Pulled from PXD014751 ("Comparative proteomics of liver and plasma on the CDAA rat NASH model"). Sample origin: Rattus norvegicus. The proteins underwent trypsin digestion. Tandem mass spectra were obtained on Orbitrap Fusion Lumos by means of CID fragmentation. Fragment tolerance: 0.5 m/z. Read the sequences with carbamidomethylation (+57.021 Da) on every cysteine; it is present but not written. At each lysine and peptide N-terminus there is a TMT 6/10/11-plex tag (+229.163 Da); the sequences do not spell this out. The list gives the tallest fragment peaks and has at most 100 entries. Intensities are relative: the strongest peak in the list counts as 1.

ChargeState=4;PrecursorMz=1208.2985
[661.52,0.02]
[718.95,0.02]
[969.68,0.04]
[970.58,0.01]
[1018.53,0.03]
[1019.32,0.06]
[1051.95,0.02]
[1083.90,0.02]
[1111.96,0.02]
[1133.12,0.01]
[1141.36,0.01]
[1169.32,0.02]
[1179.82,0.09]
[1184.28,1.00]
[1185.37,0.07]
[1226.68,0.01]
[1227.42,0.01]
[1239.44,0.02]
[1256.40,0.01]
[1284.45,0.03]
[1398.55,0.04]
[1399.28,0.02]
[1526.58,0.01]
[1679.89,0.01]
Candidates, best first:
1) YGPVSVADTTGSGAADAKDDDDIDLFGS(+79.97)DDEEESEDAKR [about even, 55%]
2) YGPVSVADTTGSGAADAKDDDDIDLFGSDDEEES(+79.97)EDAKR [less likely, 15%]
3) YGPVSVADTTGS(+79.97)GAADAKDDDDIDLFGSDDEEESEDAKR [less likely, 5%]
Labelled peaks for the leading candidate: 1184.28 -> parent-H3PO4++++; 969.68 -> y15-H3PO4++; 1398.55 -> b24++; 1018.53 -> b8; 1284.45 -> b22++; 1169.32 -> b20++; 661.52 -> y9++